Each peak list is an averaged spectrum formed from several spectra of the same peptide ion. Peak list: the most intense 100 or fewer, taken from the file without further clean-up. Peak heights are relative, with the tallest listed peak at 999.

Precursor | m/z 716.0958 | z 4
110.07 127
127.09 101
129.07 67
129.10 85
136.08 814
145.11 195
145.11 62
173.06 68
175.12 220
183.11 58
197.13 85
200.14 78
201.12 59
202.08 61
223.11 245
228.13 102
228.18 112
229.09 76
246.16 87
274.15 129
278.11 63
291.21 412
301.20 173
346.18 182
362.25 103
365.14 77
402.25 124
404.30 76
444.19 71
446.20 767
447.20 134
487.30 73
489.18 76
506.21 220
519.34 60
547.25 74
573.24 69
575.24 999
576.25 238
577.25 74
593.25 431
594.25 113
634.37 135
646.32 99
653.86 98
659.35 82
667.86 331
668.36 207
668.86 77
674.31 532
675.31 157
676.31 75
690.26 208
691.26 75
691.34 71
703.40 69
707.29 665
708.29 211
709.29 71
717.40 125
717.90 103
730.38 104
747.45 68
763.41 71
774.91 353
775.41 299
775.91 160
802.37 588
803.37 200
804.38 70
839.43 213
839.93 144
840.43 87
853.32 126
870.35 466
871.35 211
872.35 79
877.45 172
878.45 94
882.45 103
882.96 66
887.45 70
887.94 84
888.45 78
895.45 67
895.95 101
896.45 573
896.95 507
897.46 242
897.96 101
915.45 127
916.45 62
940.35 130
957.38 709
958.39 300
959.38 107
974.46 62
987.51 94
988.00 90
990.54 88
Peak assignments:
- y1, 175.12
- y3, 346.18
- y4, 506.21
- y5, 593.25
- y6, 707.29
- y7, 870.35
- y8, 957.38
- b1, 274.15
- b3, 446.20
- b4, 575.24
- b5, 674.31
- b6, 802.37
- b7, 915.45
- b9^2+, 667.86
- b11^2+, 774.91
- b12^2+, 839.43
- b13^2+, 896.45
- y4-NH3, 489.18
- y6-NH3, 690.26
- y7-NH3, 853.32
- y8-NH3, 940.35
- b9-NH3^2+, 659.35
- b13-H2O^2+, 887.45
- b13-NH3^2+, 887.94
- b15-H2O^2+, 987.51
- a1, 246.16
- a4, 547.25
- a5, 646.32
- int GD, 173.06
- int IS-H2O, 183.11
- int VQ-CO, 200.14
- int IS, 201.12
- int NS, 202.08
- int VQ, 228.13
- int YN, 278.11
- int SYN, 365.14
- int K(+144.10)VD, 487.30
- int FK(+144.10)V, 519.34
- int FK(+144.10)VD, 634.37
- imm Y, 136.08
- intact tag, 145.11
- b3 iso1, 447.20
- b4 iso1, 576.25
- b4 iso2, 577.25
- y5 iso1, 594.25
- b9^2+ iso1, 668.36
- b9^2+ iso2, 668.86
- b5 iso1, 675.31
- b5 iso2, 676.31
- y6-NH3 iso1, 691.26
- y6 iso1, 708.29
- y6 iso2, 709.29
- b11^2+ iso1, 775.41
- b11^2+ iso2, 775.91
- b6 iso1, 803.37
- b6 iso2, 804.38
- b12^2+ iso1, 839.93
- b12^2+ iso2, 840.43
- y7 iso1, 871.35
- y7 iso2, 872.35
- b13-NH3^2+ iso1, 888.45
- b13^2+ iso1, 896.95
- b13^2+ iso2, 897.46
- b13^2+ iso3, 897.96
- b7 iso1, 916.45
- y8 iso1, 958.39
- y8 iso2, 959.38
- b15-H2O^2+ iso1, 988.00
Best match: (+144.10)-EGDEVQIFK(+144.10)VDENISYNSC(+57.02)GNR
Chance of being right: 0.99
Modified residues: an iTRAQ 4-plex tag on the N-terminus, an iTRAQ 4-plex tag on K9 and carbamidomethylation on C19 | Elemental formula: C115[13C]6H189N33[15N]2O43S | Theoretical neutral mass: 2860.3541 Da | Cleavages seen: 17 of 21

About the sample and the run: Sample from Plasmodium falciparum. The data were collected using HCD fragmentation.